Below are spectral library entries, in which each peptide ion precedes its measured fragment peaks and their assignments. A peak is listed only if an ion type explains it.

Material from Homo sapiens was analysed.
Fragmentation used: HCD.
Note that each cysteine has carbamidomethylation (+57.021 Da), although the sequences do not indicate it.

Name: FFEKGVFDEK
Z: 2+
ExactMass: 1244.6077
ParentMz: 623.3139
mass: [120.082, 267.151, 258.147, 129.103, 694.343, 276.156, 295.146, 130.087, 147.114, 538.255, 822.437, 933.470, 676.337, 951.478]
rel: [100, 60, 58, 55, 32, 26, 20, 17, 16, 14, 10, 9, 9, 8]
annotation: ["immonium F", "a2", "y2-18", "y1-18", "y6", "y2", "b2", "y1-17", "y1", "y4", "y7", "y8-18", "y6-18", "y8"]
ID confidence: almost certain, 99%

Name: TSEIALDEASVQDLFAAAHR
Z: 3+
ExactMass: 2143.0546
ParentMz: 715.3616
mass: [300.119, 1028.528, 900.470, 672.359, 175.119, 1214.628, 785.445, 318.130, 525.289, 171.077, 316.115, 189.087, 245.077, 217.082, 161.093, 229.119, 1127.595, 454.253, 358.162, 300.156, 120.081, 383.216, 243.134, 1011.501, 244.093, 201.124, 215.139, 357.177, 1285.673]
rel: [100, 100, 85, 78, 69, 68, 57, 56, 56, 51, 41, 38, 36, 34, 34, 33, 32, 30, 29, 28, 27, 26, 26, 26, 24, 24, 22, 20, 19]
annotation: ["b3-18", "y9", "y8", "y6", "y1", "y11", "y7", "b3", "y5", "b2-18", "int DEA", "b2", "int DE", "int SE", "a2", "int LD", "y10", "y4", "int LDE", "int ALD", "immonium F", "y3", "int EI", "y9-17", "int QD", "int LD-28", "int EI-28", "int QDL", "y12"]
ID confidence: almost certain, 99%

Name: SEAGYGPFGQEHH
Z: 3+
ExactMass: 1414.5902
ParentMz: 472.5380
mass: [189.087, 136.076, 217.082, 607.258, 110.071, 120.081, 156.077, 454.704, 426.192, 754.327, 851.373, 908.400, 155.081, 102.055, 275.125]
rel: [100, 96, 85, 58, 57, 48, 47, 46, 38, 28, 24, 20, 20, 18, 18]
annotation: ["a2", "immonium Y", "b2", "y5", "immonium H", "immonium F", "y1", "y8^2", "y7^2", "y6", "y7", "y8", "int GP", "immonium E", "y2-18"]
ID confidence: almost certain, 99%